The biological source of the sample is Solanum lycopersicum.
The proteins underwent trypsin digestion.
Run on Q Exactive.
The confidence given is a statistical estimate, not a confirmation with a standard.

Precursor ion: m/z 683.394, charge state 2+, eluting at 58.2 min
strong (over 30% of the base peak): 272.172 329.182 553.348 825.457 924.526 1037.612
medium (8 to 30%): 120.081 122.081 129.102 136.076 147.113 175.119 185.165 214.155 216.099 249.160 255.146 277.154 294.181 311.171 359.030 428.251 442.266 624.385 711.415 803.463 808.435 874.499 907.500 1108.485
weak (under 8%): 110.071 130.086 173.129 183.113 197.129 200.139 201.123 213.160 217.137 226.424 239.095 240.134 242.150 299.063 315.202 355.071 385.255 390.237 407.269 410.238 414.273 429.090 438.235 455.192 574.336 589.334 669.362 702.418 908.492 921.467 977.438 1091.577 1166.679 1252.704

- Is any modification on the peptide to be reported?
  No.

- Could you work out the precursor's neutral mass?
  1364.773 Da, the result of (m/z minus 1.00728) times 2.

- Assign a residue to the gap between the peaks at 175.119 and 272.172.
  The match is proline (P): gap 97.053, residue mass 97.053.

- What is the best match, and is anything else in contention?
  ISQLVNSAPAIPR (0.99)

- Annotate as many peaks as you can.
  173.129  a2
175.119  y1
183.113  b2-18
185.165  int LV-28
201.123  b2
213.160  int LV
214.155  int QL-28
216.099  int SQ
240.134  int APA
242.150  int QL
255.146  y2-17
272.172  y2
311.171  b3-18
329.182  b3
385.255  y3
414.273  a4
428.251  int SQLV
442.266  b4
553.348  y5
574.336  y11-18(2+)
624.385  y6
711.415  y7
808.435  y8-17
825.457  y8
907.500  y9-17
924.526  y9
1037.612  y10
1252.704  y12

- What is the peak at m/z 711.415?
  The ion observed at m/z 711.415 is y7. It represents the last 7 residues (SAPAIPR), charge 1+.